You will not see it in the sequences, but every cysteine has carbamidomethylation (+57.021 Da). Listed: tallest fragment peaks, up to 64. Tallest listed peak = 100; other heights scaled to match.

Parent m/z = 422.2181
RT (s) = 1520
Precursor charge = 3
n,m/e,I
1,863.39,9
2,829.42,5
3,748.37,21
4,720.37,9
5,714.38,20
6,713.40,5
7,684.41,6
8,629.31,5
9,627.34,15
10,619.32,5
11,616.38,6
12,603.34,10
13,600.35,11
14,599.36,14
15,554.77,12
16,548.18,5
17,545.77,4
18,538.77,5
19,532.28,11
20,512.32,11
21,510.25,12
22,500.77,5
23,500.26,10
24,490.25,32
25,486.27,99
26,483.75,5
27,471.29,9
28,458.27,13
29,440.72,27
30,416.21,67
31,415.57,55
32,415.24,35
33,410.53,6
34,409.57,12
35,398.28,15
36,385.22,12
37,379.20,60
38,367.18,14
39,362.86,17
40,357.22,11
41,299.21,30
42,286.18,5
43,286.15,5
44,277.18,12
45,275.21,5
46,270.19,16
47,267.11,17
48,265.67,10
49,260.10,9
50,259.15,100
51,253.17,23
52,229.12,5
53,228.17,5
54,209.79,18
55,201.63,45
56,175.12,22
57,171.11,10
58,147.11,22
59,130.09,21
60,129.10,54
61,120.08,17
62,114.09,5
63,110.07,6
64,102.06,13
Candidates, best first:
#1 ERVFSEDRAR | very strong
PTMs: none | Calculated mass: 1263.6320 Da | Bonds covered: 9 of 9 | Protein's organism: Homo sapiens
Peak assignments: a1 (102.06), F immonium (120.08), y1 (175.12), y3 2+ (201.63), y4 2+ (259.15), b2 (286.15), a3 (357.22), y6 2+ (367.18), y9 3+ (379.20), b3 (385.22), precursor-H2O 3+ (416.21), y7 2+ (440.72), y8 2+ (490.25), y4-NH3 (500.26), b8 2+ (510.25), b4 (532.28), b9 2+ (545.77), b5 (619.32), y5-NH3 (629.31), a6 (720.37), b6 (748.37), b7 (863.39)

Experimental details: The sample comes from Homo sapiens. Conditions of this sample: material: cultured breast cancer cells. The peptides come from proteins digested with trypsin. Which fragmentation method? HCD.